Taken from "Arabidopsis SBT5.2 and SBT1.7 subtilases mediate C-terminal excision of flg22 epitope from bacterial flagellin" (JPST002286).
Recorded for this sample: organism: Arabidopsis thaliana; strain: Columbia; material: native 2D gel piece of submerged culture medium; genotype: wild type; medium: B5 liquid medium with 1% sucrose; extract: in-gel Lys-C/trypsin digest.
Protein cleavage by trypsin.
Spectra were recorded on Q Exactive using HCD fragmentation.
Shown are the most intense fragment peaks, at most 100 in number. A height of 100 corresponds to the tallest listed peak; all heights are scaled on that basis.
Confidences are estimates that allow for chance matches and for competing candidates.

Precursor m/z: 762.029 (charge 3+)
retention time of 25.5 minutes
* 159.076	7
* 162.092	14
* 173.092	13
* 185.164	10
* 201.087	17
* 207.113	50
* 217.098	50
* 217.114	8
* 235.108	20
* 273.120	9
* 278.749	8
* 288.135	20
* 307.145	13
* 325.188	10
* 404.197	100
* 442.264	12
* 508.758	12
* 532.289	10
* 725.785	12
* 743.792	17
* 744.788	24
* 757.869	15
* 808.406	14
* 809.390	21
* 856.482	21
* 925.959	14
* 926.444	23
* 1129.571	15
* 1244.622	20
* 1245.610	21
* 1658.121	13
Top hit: FSAESFTGNVDLC[Carbamidomethyl]GGPLKPC[Carbamidomethyl]K
Probability correct: 99%
Modifications: carbamidomethylation on C13 and carbamidomethylation on C20
Explained intensity: 68%
Bond coverage: 10 of 20
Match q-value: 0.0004
Neutral mass: 2283.065 Da
Order taken from the database: F1-S2, A3-F6, G8-V10, G14-L17, C20-K21
Identified fragments: int SA 159.076, int AE-CO 173.092, int AE 201.087, a2 207.113, b2-H2O 217.098, b2 235.108, int TGN 273.120, b3-H2O 288.135, y2 307.145, int GGPL 325.188, y3 404.197, y9^2+ 508.758, y4 532.289, y14^2+ 757.869, y15^2+ 808.406, y8 856.482, y10 1129.571, y11 1244.622